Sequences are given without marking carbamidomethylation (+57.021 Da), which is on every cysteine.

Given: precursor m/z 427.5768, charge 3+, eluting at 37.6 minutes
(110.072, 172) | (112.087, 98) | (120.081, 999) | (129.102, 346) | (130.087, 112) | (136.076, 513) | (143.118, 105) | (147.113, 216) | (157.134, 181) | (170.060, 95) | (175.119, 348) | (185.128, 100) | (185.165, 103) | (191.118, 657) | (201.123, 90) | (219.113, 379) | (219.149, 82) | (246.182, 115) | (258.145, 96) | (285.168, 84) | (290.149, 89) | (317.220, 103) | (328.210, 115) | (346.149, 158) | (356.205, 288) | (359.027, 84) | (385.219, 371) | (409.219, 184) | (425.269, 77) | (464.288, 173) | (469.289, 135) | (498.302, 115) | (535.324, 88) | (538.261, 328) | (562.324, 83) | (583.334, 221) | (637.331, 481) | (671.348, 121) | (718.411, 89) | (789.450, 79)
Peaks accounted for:
y1 147.113
y2 246.182
y3 317.220
y4 464.288
y5 535.324
b2 285.168
b3 356.205
b4 469.289
b5 583.334
b7++ 409.219
y1-H2O 129.102
y1-NH3 130.087
a3 328.210
int(AL-CO) 157.134
int(AL) 185.128
int(AF-CO) 191.118
int(AF) 219.113
int(AFA) 290.149
R-NH3 immonium 112.087
F immonium 120.081
Y immonium 136.076
Candidates:
  RQALNYAFAVK (confidence 99%)
Mods: none
Elemental formula: C59H93N17O15
Calculated monoisotopic mass: 1279.7037 Da
Bond coverage: 9 of 10
Measured neutral mass: 1279.709 Da
Order taken from the database: R1-Q2

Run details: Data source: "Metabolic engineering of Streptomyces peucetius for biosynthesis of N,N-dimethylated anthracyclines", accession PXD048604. Species sampled: Streptomyces peucetius subsp. caesius. Digestion protease: trypsin. Acquired on Q Exactive HF with HCD.